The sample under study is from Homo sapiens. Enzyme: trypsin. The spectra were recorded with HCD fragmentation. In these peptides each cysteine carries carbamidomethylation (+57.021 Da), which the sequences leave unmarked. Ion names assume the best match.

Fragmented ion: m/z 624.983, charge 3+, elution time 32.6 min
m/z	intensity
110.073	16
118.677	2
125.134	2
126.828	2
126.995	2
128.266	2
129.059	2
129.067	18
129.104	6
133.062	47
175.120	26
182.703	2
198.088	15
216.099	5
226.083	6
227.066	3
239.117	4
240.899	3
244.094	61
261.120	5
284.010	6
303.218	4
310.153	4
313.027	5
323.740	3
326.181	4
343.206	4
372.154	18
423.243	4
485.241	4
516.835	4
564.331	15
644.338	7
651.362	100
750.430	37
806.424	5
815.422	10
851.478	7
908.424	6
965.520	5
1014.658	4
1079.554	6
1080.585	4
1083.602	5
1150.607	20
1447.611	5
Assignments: 175.120 y1, 303.218 y2, 564.331 y4, 651.362 y5, 326.181 y5^2, 750.430 y6, 851.478 y7, 965.520 y8, 1079.554 y9, 1150.607 y10, 644.338 y11^2, 815.422 y14^2, 244.094 b2, 372.154 b3, 485.241 b4, 908.424 b8, 806.424 y14-18^2, 226.083 b2-18, 227.066 b2-17, 216.099 a2, 239.117 internal TH, 310.153 internal THA, 110.073 imm H
Best match: N[Deamidated]QQITHANNTVSNFKR 0.70; NQ[Deamidated]QITHANNTVSNFKR 0.25
Positional isomers that this scan does not fully resolve.
Organism: Homo sapiens | Precursor neutral mass: 1871.927 Da